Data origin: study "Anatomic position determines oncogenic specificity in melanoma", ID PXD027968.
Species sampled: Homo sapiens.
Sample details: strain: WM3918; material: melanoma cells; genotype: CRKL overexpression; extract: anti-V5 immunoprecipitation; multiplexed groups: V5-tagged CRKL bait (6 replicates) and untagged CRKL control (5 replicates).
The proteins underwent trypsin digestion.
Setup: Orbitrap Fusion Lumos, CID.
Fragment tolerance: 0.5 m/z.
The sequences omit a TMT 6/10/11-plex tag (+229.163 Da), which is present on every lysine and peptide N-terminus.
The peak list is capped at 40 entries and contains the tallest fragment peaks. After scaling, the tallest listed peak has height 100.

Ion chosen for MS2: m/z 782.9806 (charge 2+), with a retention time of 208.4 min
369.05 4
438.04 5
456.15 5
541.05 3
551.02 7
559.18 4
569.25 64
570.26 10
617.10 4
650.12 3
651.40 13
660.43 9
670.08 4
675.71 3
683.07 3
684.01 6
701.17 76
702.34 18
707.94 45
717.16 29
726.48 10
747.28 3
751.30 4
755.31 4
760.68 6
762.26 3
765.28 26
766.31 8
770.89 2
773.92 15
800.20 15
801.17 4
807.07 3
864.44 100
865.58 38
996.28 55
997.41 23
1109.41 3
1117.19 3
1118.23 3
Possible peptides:
1) LLIPVVPGVDSLN (prob. 75%)
2) something else (prob. 25%)
Observed mass: 1563.947 Da
Peak assignments: {"438.04": "b(2)-H2O", "456.15": "b(2)", "569.25": "b(3)", "570.26": "b(3) isotope", "701.17": "y(7)", "702.34": "y(7) isotope", "747.28": "b(5)-H2O", "765.28": "b(5)", "766.31": "b(5) isotope", "773.92": "precursor-H2O++", "800.20": "y(8)", "801.17": "y(8) isotope", "864.44": "b(6)", "865.58": "b(6) isotope", "996.28": "y(10)", "997.41": "y(10) isotope", "1109.41": "y(11)"}